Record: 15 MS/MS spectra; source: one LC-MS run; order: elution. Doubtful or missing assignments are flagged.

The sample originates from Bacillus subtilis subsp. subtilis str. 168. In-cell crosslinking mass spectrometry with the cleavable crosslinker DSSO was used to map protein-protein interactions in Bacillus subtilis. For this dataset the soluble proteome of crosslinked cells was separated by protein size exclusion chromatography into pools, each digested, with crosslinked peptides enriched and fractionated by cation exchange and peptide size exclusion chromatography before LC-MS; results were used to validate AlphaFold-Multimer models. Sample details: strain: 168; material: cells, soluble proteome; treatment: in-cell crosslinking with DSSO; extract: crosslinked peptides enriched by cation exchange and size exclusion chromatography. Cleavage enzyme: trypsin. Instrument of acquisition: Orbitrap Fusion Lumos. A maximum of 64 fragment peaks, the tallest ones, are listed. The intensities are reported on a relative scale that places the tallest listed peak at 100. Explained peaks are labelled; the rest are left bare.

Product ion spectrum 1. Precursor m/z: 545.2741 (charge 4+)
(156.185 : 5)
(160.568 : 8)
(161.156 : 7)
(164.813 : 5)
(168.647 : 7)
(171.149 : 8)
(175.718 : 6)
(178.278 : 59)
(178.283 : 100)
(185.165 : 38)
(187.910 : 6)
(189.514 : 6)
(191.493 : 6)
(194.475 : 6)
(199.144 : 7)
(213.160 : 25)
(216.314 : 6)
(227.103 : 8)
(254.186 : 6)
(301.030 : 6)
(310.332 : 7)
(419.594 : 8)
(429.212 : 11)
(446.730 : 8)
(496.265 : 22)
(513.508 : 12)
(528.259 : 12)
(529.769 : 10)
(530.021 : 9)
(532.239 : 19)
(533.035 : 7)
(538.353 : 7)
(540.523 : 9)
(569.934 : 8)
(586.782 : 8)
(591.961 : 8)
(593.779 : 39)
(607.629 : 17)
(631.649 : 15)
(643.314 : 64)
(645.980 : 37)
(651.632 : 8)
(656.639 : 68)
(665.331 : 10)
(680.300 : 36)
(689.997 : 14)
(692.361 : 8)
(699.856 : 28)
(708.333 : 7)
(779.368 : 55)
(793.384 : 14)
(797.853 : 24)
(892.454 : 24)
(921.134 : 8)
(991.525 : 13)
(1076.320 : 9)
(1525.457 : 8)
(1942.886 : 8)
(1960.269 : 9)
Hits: unknown

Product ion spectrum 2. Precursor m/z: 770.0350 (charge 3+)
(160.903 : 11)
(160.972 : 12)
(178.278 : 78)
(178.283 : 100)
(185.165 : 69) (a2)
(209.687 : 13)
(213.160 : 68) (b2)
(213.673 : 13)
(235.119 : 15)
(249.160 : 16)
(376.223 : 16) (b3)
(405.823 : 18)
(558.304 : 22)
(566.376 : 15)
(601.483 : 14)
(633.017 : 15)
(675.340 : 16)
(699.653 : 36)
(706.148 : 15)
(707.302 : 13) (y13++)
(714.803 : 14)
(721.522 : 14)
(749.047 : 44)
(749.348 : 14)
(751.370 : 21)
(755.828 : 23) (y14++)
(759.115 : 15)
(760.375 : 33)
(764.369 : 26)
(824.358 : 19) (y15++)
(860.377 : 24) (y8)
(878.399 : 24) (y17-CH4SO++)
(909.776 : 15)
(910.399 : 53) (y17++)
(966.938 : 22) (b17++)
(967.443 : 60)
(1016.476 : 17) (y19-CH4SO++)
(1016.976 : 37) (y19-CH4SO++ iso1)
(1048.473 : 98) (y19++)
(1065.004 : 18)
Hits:
1. VLYITAHPHDEATSYSM[Oxidation]ATGK - high, 90%

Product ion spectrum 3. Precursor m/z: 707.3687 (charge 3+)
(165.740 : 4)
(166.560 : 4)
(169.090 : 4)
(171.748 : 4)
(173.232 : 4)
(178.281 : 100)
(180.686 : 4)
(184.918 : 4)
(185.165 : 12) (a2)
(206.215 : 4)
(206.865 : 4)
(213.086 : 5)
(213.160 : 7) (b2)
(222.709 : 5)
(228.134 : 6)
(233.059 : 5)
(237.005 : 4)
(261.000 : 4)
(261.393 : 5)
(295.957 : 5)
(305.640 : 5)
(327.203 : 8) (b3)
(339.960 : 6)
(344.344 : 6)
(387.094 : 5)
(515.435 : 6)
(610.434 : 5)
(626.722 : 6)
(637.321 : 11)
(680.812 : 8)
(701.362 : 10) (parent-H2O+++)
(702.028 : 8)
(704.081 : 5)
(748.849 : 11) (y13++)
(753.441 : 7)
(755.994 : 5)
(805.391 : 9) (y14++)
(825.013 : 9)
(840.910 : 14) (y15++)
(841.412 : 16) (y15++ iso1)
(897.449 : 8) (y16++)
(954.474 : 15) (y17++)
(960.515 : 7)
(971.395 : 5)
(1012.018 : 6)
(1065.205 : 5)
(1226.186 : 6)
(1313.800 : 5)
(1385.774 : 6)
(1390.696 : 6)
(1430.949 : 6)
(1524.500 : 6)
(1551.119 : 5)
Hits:
1. VLNIAIGHHTLGC[+71.0371]IESSER - high, 90%

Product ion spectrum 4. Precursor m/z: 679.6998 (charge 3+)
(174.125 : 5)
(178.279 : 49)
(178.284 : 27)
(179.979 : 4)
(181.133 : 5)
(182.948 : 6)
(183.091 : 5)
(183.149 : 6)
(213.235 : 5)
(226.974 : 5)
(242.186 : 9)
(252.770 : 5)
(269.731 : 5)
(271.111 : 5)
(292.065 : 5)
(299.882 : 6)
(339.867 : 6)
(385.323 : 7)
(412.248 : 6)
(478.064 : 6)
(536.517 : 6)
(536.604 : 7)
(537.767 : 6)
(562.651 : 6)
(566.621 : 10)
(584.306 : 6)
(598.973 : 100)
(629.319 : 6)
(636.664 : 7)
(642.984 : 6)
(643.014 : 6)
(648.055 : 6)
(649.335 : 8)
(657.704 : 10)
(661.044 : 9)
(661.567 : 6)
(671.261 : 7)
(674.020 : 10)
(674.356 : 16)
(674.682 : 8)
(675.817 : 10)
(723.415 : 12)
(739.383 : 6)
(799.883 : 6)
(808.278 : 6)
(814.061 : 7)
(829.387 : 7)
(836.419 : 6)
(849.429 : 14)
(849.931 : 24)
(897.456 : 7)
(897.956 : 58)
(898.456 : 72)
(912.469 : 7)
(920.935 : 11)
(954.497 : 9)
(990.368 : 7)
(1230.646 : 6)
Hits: not identified

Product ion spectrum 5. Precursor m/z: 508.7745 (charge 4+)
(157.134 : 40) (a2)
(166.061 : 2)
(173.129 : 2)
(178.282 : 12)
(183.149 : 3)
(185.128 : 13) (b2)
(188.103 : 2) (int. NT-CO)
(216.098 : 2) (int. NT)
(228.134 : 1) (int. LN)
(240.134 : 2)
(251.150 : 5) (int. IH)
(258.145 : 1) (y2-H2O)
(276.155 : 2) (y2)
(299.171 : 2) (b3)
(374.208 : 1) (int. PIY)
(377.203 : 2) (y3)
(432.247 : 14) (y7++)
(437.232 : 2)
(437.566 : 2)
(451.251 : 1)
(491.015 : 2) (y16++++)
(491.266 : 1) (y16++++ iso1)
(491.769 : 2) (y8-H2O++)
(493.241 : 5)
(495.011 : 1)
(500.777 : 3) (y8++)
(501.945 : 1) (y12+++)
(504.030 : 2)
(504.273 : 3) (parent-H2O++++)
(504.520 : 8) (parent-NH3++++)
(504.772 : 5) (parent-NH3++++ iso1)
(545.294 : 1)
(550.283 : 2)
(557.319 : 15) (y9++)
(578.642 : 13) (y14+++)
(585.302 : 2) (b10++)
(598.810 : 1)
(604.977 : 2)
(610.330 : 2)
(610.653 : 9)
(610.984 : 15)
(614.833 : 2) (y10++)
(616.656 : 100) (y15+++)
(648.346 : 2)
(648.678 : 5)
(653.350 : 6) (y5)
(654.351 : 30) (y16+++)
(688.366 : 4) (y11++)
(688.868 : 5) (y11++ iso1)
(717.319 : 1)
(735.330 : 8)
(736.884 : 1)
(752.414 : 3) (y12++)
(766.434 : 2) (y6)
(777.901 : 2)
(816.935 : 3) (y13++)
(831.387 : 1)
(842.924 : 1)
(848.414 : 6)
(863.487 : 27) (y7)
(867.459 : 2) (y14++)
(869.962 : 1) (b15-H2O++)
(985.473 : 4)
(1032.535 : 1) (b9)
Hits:
1. ALNTEKFDIHPIYITEK - very high, 99%

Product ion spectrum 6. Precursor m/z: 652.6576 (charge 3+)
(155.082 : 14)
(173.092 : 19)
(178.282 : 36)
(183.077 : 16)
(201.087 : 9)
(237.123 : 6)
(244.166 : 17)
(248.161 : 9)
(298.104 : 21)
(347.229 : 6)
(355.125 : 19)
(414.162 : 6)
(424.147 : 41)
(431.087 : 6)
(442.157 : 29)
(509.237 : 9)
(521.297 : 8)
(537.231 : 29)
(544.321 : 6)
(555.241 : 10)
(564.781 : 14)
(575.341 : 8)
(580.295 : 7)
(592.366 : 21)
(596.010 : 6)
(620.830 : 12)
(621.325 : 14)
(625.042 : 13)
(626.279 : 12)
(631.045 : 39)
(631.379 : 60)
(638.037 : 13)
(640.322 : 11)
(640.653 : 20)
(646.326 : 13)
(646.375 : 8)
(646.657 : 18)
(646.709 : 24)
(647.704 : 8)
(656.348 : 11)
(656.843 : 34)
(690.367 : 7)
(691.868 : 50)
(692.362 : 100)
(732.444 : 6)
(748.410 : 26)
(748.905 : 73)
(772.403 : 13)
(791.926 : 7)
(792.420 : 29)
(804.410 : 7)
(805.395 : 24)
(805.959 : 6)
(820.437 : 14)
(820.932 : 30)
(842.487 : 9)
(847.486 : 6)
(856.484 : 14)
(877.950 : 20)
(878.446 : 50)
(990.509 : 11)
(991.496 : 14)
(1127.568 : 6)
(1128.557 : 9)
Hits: none found

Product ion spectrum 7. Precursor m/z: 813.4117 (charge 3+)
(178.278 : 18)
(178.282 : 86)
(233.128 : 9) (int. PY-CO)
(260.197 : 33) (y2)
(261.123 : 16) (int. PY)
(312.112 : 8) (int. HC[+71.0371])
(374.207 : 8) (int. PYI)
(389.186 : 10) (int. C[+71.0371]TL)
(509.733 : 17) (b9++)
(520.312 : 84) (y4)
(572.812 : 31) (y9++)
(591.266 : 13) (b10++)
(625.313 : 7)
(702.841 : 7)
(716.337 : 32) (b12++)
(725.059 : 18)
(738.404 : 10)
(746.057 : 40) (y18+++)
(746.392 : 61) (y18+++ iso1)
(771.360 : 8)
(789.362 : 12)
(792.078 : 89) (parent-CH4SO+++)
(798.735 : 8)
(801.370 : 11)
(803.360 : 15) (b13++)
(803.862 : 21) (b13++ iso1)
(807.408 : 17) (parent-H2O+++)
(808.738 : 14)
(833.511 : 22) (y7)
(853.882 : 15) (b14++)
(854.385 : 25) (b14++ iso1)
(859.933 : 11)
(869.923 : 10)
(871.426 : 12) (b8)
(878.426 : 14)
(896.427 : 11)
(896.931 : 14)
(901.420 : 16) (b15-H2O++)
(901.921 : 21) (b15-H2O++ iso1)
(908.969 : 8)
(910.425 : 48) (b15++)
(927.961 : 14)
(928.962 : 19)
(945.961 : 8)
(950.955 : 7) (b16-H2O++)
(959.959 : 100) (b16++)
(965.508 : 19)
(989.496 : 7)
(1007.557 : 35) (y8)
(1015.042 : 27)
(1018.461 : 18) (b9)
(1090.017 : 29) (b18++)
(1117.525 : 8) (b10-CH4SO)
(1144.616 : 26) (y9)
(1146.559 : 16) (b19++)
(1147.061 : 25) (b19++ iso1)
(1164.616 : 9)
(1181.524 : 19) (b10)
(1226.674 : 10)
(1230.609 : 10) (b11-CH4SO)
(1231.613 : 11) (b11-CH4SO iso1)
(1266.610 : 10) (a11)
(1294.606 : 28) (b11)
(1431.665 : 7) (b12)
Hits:
1. SDIGRENVM[+15.9949]YIHC[+71.0371]TLVPYIK - high, 90%

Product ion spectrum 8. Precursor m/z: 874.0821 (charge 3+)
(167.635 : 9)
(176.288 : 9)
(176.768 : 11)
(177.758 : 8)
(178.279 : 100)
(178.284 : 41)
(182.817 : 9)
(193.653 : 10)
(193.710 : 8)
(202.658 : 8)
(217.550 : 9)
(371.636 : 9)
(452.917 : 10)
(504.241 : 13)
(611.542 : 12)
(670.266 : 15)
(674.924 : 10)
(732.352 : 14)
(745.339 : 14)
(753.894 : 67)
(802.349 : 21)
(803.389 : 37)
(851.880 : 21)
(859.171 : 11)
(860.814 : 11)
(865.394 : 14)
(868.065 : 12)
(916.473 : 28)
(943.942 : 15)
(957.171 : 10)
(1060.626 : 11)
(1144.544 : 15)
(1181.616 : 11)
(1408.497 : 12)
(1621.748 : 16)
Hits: unidentified

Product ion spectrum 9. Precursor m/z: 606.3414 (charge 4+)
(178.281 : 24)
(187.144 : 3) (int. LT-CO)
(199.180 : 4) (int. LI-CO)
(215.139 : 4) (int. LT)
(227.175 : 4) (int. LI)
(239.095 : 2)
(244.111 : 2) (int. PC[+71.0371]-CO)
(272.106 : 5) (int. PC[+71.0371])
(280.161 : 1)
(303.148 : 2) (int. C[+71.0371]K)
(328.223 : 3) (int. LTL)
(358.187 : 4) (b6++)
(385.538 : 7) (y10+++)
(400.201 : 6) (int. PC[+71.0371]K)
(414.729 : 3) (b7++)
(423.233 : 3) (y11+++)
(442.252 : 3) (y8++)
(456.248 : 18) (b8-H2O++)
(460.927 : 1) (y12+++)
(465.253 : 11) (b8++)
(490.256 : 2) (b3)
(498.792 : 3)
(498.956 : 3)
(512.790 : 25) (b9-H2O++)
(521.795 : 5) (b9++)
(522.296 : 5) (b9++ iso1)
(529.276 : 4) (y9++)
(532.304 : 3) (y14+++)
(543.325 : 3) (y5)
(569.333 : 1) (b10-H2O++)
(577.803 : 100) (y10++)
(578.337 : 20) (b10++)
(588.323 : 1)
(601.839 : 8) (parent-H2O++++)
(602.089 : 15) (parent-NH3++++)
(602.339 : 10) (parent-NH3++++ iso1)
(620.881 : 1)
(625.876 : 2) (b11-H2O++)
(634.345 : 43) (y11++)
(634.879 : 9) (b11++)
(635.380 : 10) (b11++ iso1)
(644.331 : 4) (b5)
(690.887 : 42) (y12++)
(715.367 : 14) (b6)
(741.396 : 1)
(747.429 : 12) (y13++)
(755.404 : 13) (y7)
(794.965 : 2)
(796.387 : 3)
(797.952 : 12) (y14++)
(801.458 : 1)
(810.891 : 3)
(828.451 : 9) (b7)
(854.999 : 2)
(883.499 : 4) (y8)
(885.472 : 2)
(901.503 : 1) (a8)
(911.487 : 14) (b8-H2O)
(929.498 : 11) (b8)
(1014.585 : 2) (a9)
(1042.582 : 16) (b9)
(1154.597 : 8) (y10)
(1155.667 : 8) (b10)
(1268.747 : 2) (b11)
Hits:
1. RFWPGALTLILPC[+71.0371]KPDALSPR - high, 90%

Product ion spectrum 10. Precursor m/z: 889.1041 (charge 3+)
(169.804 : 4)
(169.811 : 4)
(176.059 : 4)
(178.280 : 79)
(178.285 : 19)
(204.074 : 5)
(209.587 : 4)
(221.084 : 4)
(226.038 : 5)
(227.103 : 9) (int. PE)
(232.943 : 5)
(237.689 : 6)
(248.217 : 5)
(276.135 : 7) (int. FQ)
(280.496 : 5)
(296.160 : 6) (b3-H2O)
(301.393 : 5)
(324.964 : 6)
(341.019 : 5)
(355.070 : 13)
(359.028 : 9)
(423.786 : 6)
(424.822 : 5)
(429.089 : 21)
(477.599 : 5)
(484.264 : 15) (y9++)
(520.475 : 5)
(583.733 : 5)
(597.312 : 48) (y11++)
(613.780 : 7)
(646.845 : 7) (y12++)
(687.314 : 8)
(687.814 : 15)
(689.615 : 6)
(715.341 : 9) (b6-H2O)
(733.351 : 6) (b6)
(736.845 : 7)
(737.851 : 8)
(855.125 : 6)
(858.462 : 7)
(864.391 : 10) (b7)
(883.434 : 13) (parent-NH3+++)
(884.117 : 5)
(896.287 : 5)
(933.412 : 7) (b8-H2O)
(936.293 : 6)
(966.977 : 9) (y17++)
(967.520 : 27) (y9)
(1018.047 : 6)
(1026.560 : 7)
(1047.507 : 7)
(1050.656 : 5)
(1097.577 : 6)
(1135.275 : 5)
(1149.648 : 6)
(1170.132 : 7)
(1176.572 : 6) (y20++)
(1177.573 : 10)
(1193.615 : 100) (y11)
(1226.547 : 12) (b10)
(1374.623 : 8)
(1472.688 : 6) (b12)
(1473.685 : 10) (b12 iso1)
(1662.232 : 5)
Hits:
1. EALQQYMSFQFVPEPSTLDAHVK - high, 90%

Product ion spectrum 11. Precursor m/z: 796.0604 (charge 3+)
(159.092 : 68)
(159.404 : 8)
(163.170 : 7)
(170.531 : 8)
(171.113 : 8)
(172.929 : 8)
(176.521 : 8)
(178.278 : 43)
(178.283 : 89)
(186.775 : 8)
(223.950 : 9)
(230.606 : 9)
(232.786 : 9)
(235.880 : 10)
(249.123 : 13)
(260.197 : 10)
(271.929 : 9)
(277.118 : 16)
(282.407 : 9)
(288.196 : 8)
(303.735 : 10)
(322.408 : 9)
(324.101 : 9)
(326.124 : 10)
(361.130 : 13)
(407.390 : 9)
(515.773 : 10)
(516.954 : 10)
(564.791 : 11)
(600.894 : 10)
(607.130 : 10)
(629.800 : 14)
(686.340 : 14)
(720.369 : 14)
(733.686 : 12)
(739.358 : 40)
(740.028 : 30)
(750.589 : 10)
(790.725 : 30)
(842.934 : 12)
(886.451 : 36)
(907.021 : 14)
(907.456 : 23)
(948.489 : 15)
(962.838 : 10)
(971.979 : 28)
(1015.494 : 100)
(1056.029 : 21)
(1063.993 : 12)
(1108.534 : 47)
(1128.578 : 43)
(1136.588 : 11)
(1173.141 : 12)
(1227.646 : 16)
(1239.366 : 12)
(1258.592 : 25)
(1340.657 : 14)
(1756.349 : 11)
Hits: none found

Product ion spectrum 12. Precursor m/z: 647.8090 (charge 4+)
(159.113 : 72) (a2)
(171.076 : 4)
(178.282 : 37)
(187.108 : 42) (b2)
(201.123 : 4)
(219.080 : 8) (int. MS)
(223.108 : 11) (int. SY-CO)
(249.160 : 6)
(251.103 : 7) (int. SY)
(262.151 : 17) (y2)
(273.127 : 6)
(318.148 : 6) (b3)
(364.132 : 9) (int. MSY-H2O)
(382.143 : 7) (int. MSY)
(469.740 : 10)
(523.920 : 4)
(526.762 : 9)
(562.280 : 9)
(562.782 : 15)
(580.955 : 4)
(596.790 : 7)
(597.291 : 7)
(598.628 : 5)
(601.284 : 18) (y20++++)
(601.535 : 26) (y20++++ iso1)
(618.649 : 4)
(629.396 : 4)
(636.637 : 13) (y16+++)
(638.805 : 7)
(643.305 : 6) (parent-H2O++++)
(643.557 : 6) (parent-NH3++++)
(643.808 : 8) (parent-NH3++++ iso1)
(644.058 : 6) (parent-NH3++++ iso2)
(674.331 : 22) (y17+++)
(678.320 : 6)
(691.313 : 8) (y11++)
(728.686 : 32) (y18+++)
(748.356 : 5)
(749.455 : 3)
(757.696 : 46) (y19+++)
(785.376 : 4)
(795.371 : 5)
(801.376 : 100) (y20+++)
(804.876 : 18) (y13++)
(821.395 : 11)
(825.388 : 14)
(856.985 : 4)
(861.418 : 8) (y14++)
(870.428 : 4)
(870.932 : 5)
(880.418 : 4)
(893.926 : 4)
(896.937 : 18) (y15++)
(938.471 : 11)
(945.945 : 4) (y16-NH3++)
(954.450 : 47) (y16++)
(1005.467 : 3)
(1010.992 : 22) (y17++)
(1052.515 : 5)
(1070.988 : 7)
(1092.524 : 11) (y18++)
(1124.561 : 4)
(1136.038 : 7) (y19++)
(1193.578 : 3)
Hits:
1. SVMSYIDAINLAMKEEMERDSR - high, 90%

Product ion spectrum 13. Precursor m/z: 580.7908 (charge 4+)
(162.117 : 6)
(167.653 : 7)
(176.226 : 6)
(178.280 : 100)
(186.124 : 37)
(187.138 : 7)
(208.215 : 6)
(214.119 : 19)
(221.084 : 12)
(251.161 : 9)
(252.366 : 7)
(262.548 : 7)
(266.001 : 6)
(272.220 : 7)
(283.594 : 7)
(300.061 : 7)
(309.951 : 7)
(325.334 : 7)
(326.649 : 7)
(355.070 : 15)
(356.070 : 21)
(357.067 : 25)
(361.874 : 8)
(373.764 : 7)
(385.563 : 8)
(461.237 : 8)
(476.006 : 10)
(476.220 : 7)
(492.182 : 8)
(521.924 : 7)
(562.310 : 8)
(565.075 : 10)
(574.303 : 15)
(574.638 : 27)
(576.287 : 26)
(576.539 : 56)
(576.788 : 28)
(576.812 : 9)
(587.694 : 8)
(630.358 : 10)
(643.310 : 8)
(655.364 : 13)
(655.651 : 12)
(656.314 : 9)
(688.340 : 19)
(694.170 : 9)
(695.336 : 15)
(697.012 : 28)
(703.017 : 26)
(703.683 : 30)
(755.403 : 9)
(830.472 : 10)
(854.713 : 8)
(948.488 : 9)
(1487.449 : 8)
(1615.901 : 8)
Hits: not identified

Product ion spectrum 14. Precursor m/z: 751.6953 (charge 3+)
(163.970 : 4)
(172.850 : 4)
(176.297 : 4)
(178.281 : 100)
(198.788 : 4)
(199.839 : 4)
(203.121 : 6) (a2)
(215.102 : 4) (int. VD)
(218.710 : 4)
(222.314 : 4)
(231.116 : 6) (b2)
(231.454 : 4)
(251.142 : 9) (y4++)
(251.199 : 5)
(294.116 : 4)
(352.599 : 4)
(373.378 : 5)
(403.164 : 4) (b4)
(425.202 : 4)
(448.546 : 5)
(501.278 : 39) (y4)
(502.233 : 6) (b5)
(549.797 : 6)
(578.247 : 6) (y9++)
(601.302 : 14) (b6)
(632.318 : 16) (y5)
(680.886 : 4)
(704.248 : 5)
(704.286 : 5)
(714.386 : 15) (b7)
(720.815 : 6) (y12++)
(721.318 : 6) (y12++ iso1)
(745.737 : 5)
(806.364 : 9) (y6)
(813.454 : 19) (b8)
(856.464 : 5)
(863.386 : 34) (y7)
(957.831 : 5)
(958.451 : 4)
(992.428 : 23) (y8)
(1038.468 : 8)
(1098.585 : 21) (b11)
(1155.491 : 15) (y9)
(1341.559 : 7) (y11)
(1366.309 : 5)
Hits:
1. MVDGVVLVVDAYEGC[+71.0371]MPQTR - high, 90%

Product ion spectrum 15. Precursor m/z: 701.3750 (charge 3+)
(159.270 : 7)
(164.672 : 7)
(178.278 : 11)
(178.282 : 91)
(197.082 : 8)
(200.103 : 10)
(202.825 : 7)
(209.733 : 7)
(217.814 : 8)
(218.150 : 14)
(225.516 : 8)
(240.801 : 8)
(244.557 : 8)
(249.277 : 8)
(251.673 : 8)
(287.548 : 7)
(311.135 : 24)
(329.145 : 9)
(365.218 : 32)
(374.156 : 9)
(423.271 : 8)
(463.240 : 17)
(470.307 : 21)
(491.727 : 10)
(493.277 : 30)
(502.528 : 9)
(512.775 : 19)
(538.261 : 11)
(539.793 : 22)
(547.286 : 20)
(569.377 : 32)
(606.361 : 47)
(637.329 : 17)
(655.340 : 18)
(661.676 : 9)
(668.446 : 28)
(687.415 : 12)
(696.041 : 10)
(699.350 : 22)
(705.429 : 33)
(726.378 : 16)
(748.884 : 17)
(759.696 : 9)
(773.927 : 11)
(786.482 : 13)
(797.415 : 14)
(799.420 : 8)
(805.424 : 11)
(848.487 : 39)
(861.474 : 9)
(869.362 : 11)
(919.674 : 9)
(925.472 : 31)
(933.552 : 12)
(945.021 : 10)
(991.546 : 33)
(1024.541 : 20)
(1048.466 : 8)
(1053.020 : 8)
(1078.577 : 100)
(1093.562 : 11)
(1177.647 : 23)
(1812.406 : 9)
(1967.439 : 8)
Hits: not identified